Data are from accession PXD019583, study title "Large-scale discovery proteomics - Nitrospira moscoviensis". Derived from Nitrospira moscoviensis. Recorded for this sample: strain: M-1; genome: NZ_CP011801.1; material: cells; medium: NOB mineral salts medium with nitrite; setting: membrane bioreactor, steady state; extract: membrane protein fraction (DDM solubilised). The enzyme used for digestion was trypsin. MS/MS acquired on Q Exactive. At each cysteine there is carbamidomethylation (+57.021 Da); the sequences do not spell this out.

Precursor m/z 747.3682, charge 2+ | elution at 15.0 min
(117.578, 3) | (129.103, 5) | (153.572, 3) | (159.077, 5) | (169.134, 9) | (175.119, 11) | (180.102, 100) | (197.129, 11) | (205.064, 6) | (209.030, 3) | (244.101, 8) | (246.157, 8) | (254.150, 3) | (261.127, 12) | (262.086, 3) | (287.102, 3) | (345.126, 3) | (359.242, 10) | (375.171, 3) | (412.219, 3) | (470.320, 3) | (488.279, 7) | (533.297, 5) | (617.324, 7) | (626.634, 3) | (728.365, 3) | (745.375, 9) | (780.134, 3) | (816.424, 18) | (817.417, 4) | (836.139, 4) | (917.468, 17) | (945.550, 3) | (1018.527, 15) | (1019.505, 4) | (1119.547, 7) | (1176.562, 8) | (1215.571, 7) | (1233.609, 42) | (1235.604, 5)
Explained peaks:
y1	175.119
y2	246.157
y3	359.242
y4	488.279
y5	617.324
y6	745.375
y7	816.424
y8	917.468
y9	1018.527
y12	1233.609
b2	261.127
b4	375.171
y6-NH3	728.365
b2-CH4SO	197.129
b3-CH4SO	254.150
b5-CH4SO	412.219
internal-GT	159.077
internal-M[Oxidation]G	205.064
internal-M[Oxidation]GG	262.086
Sequence: LM[Oxidation]GGTTTAQEEIAR, probability 0.99
Mods: oxidation on M2 | Bond coverage: 11 of 13 | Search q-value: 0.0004 | Neutral mass: 1492.722 Da